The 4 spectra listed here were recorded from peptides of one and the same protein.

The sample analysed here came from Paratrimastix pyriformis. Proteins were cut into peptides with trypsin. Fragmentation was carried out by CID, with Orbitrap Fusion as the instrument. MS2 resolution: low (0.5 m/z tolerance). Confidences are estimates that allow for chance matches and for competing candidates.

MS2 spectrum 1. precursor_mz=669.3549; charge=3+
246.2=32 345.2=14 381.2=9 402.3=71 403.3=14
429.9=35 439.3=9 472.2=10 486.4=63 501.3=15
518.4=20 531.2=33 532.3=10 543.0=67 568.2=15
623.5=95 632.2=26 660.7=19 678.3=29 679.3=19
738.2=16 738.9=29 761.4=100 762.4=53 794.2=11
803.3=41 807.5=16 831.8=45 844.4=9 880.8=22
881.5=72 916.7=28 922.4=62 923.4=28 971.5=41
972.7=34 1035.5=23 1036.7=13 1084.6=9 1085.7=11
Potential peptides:
1) [+229.1629]-SALMEPILDEFEGVAR, probability 0.99
Explained peaks: 246.2 (y2) | 345.2 (y3) | 381.2 (b5++) | 402.3 (y4) | 403.3 (y4 isotope) | 429.9 (b6++) | 486.4 (b7++) | 501.3 (b3) | 518.4 (y9++) | 531.2 (y5) | 532.3 (y5 isotope) | 543.0 (b8++) | 623.5 (y11++) | 632.2 (b4) | 678.3 (y6) | 738.9 (b11++) | 761.4 (b5) | 762.4 (b5 isotope) | 803.3 (b12++) | 807.5 (y7) | 831.8 (b13++) | 880.8 (b14++) | 916.7 (b15++) | 922.4 (y8) | 923.4 (y8 isotope) | 971.5 (b7) | 1035.5 (y9) | 1036.7 (y9 isotope) | 1084.6 (b8)

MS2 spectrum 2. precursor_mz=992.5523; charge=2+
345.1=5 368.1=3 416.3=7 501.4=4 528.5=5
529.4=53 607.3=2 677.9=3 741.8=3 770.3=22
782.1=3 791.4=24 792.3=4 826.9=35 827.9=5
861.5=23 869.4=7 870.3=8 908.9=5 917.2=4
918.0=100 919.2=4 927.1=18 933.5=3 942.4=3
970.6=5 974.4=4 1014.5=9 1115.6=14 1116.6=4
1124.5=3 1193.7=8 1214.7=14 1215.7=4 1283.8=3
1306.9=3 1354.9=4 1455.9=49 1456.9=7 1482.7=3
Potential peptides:
1) [+229.1629]-DALPGSPFTPAAQVASIL, probability 0.99
Explained peaks: 345.1 (b1) | 416.3 (b2) | 501.4 (a3) | 529.4 (b3) | 770.3 (b6) | 970.6 (y10) | 1014.5 (b8) | 1115.6 (b9) | 1116.6 (b9 isotope) | 1214.7 (y12) | 1215.7 (y12 isotope) | 1354.9 (b12) | 1455.9 (y15) | 1456.9 (y15 isotope) | 1482.7 (b13)

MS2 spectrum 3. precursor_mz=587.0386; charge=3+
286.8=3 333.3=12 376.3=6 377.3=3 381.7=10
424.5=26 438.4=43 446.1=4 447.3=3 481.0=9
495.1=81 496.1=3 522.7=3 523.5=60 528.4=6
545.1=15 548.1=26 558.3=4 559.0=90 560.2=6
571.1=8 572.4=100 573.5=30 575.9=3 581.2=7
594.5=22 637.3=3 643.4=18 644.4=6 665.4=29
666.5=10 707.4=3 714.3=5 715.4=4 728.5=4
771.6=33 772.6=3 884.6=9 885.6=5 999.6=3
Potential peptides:
1) [+229.1629]-GGLAHPLLGAAPVK[+229.1629], probability 0.99
Explained peaks: 286.8 (y3++) | 333.3 (b5++) | 376.3 (y1) | 381.7 (b6++) | 438.4 (b7++) | 495.1 (b8++) | 523.5 (b9++) | 528.4 (b4) | 548.1 (y9++) | 559.0 (b10++) | 572.4 (y3) | 573.5 (y3 isotope) | 594.5 (b11++) | 643.4 (y4) | 644.4 (y4 isotope) | 665.4 (b5) | 666.5 (b5 isotope) | 714.3 (y5) | 771.6 (y6) | 772.6 (y6 isotope) | 884.6 (y7) | 885.6 (y7 isotope)

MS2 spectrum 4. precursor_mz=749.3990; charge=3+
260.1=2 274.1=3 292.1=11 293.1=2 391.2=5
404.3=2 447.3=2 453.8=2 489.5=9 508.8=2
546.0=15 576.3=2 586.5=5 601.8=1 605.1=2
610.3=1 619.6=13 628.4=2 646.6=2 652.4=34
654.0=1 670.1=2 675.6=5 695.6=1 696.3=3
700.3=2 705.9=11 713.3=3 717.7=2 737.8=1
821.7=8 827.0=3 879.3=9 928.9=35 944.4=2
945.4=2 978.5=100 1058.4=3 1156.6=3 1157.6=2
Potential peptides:
1) [+229.1629]-LQAQHVALPDPNQDVVC[+57.0215]L, probability 0.99
Explained peaks: 274.1 (y2-H2O) | 292.1 (y2) | 391.2 (y3) | 489.5 (b7++) | 546.0 (b8++) | 700.3 (b11++) | 821.7 (b13++) | 879.3 (b14++ or y16-H2O++) | 928.9 (b15++) | 944.4 (y8) | 978.5 (b16++) | 1058.4 (b17++) | 1156.6 (y10) | 1157.6 (y10 isotope)

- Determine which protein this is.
  Narbonolide/10-deoxymethynolide synthase PikA1 (PAPYR_8948, A0ABQ8U9J5).